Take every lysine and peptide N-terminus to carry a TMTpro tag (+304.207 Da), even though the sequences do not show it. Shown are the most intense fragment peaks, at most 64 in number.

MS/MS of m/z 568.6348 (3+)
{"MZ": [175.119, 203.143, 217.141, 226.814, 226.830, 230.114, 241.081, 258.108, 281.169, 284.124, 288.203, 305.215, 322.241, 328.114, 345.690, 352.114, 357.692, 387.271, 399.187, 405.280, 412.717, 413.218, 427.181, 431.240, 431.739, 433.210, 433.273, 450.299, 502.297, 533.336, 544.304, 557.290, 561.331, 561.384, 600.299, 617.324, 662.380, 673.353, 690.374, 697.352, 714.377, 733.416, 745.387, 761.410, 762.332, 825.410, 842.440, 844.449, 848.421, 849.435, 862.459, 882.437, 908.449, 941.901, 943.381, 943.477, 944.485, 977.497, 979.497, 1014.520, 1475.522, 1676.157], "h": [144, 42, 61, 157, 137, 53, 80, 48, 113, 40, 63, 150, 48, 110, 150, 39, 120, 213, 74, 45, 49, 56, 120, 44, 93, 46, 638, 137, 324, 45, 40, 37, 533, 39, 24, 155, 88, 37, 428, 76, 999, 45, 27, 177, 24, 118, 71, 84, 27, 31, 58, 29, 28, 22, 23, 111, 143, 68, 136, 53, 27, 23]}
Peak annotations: 175.119 y(1), 230.114 internal TQ, 258.108 internal QE, 288.203 y(2), 305.215 tag ion, 328.114 internal PDD, 357.692 y(6)^2, 387.271 y(3), 405.280 a(1), 412.717 y(7)-H2O^2, 427.181 internal PDDV, 433.273 b(1), 502.297 y(4), 533.336 a(2), 544.304 b(2)-NH3, 561.331 b(2), 600.299 y(5)-NH3, 617.324 y(5), 662.380 a(3), 673.353 b(3)-NH3, 690.374 b(3), 697.352 y(6)-NH3, 714.377 y(6), 733.416 a(4), 761.410 b(4), 825.410 y(7)-NH3, 842.440 y(7), 844.449 b(5)-H2O, 862.459 b(5), 943.477 y(8), 1014.520 y(9)
Putative peptide: QQEATQPDDVIR
Probability correct: 0.99
Other possibilities: none in contention
Modified residues: only the fixed ones
Chemical formula: C65[13C]7H119N19[15N]2O26
Intensity explained: 72%
Backbone bonds with an ion: 11 of 11
Neutral mass: 1702.883 Da
Order not fixed by the main ion series: none

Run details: Digestion protease: trypsin. Instrument for these spectra: Orbitrap Fusion Lumos.